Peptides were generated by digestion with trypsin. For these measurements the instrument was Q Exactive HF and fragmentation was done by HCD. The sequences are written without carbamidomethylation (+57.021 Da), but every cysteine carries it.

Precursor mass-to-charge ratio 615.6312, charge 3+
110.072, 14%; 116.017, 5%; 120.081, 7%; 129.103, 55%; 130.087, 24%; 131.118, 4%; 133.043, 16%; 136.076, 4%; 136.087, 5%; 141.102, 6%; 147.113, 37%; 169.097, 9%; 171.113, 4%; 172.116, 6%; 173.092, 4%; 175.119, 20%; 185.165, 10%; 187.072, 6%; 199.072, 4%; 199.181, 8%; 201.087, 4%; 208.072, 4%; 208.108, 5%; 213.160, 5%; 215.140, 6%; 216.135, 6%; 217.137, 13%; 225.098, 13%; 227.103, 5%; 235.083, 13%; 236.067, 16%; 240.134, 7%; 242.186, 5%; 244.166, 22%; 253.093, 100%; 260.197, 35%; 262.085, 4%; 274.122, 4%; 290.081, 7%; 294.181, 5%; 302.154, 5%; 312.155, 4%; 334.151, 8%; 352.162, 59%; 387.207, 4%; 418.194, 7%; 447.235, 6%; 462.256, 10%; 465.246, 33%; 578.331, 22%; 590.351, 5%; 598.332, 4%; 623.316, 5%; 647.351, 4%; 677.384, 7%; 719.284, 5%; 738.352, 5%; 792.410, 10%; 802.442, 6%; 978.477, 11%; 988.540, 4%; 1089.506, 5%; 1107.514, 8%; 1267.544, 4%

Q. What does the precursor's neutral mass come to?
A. Neutral mass = 3 × (m/z − 1.00728) = 1843.872 Da.

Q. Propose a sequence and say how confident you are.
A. DHVLLCEGEDSKSDLK
Confidence: 99%

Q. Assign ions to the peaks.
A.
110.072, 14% immonium H; 116.017, 5% unassigned; 120.081, 7% unassigned; 129.103, 55% y1-H2O; 130.087, 24% y1-NH3; 131.118, 4% unassigned; 133.043, 16% immonium C(cam); 136.076, 4% unassigned; 136.087, 5% unassigned; 141.102, 6% unassigned; 147.113, 37% y1; 169.097, 9% unassigned; 171.113, 4% unassigned; 172.116, 6% unassigned; 173.092, 4% unassigned; 175.119, 20% unassigned; 185.165, 10% internal VL-CO; 187.072, 6% internal EG; 199.072, 4% unassigned; 199.181, 8% unassigned; 201.087, 4% unassigned; 208.072, 4% unassigned; 208.108, 5% unassigned; 213.160, 5% internal VL; 215.140, 6% unassigned; 216.135, 6% internal SK; 217.137, 13% unassigned; 225.098, 13% a2; 227.103, 5% unassigned; 235.083, 13% b2-H2O; 236.067, 16% unassigned; 240.134, 7% unassigned; 242.186, 5% y2-H2O; 244.166, 22% unassigned; 253.093, 100% b2; 260.197, 35% y2; 262.085, 4% internal CE-CO; 274.122, 4% internal LC; 290.081, 7% internal CE; 294.181, 5% unassigned; 302.154, 5% unassigned; 312.155, 4% unassigned; 334.151, 8% b3-H2O; 352.162, 59% b3; 387.207, 4% internal LLC; 418.194, 7% internal DSKS; 447.235, 6% b4-H2O; 462.256, 10% y4; 465.246, 33% b4; 578.331, 22% b5; 590.351, 5% y5; 598.332, 4% unassigned; 623.316, 5% unassigned; 647.351, 4% unassigned; 677.384, 7% y6; 719.284, 5% unassigned; 738.352, 5% unassigned; 792.410, 10% y7; 802.442, 6% unassigned; 978.477, 11% y9; 988.540, 4% unassigned; 1089.506, 5% y10-H2O; 1107.514, 8% y10; 1267.544, 4% y11

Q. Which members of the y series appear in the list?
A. y1, y2, y4, y5, y6, y7, y9, y10 and y11.